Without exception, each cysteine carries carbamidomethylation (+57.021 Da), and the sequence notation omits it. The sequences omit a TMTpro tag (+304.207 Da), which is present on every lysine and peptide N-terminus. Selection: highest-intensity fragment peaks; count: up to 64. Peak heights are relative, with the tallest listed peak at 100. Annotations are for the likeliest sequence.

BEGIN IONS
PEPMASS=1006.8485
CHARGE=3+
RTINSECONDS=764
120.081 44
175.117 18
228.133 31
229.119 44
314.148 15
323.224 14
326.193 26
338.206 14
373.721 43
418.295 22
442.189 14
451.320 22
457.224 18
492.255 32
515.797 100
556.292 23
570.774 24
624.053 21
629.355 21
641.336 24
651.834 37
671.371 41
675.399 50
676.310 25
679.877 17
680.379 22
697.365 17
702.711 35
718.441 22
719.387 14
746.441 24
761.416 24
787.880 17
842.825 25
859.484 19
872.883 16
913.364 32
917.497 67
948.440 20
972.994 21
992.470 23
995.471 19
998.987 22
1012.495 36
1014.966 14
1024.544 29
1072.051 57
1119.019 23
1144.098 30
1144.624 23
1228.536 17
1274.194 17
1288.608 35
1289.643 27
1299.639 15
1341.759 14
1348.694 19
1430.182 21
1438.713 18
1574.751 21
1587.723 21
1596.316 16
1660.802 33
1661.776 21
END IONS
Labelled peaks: 917.497 (b7); 675.399 (b4); 120.081 (immonium F); 1012.495 (y8); 1288.608 (y10); 1660.802 (y14); 641.336 (y5); 746.441 (b5); 1144.624 (b9); 718.441 (a5); 995.471 (y8-NH3); 175.117 (y1)
Top candidate: AGIEAGNINITSGEVFEIEEHISER 90%
PTMs: only the fixed ones
Molecular formula: C124[13C]7H209N33[15N]2O46
Monoisotopic mass: 3017.5266 Da
Mass error: -1.0 ppm
Cleavages seen: 9 of 24
Organism: Homo sapiens
Precursor neutral mass: 3017.524 Da
Residues whose order the peaks leave open: A1-E4, G6-N7, I8-N9, I10-T11, S12-V15, F16-E17, I18-E20, H21-E24

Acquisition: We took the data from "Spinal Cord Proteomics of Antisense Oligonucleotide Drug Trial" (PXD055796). The analysed material came from Homo sapiens. Sample details: run type: fraction series; material: spinal cord tissue; extract: high-pH reversed-phase peptide fraction; fraction: 54. Protease used: trypsin. Instrument: Orbitrap Astral (fragmentation by HCD).